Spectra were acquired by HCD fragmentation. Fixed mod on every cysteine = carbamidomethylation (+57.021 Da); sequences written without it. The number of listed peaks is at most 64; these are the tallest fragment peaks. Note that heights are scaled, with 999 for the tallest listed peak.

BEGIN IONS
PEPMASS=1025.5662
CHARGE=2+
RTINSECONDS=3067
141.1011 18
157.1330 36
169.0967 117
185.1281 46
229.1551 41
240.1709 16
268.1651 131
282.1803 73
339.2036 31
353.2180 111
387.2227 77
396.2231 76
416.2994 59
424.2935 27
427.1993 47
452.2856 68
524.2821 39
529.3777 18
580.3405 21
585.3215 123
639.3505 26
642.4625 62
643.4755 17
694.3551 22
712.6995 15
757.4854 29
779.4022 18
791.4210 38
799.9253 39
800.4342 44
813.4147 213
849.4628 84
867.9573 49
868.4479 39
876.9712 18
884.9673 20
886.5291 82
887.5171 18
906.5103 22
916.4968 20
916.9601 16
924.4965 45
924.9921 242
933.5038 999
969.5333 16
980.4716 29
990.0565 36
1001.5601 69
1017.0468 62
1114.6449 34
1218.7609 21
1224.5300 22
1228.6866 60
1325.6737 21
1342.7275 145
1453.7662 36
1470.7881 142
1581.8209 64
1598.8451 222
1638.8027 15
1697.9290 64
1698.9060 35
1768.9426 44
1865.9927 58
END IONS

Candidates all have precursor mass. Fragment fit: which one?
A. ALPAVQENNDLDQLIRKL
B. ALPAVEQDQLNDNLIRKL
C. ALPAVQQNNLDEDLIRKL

C - ALPAVQQNNLDEDLIRKL. b and y ion matches: 18 for A, 16 for B and 24 for C.

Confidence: very high
What each peak is:
ion	m/z
internal PA-CO	141.1011
a2	157.1330
internal PA	169.0967
b2	185.1281
internal PAV	268.1651
b3	282.1803
b4	353.2180
internal PAVQ	396.2231
y3	416.2994
a5	424.2935
b5	452.2856
internal PAVQQ	524.2821
y4	529.3777
b6	580.3405
y5	642.4625
y6	757.4854
y13-NH3^2	791.4210
y13^2	799.9253
y13^2+i	800.4342
y14^2	849.4628
y15^2	884.9673
y7	886.5291
y16-H2O^2	924.4965
y16-NH3^2	924.9921
y16^2	933.5038
y17^2	990.0565
y8	1001.5601
precursor-NH3^2	1017.0468
y9	1114.6449
y10	1228.6866
y11	1342.7275
y12-NH3	1453.7662
y12	1470.7881
y13-NH3	1581.8209
y13	1598.8451
y14	1697.9290
y15	1768.9426
y16	1865.9927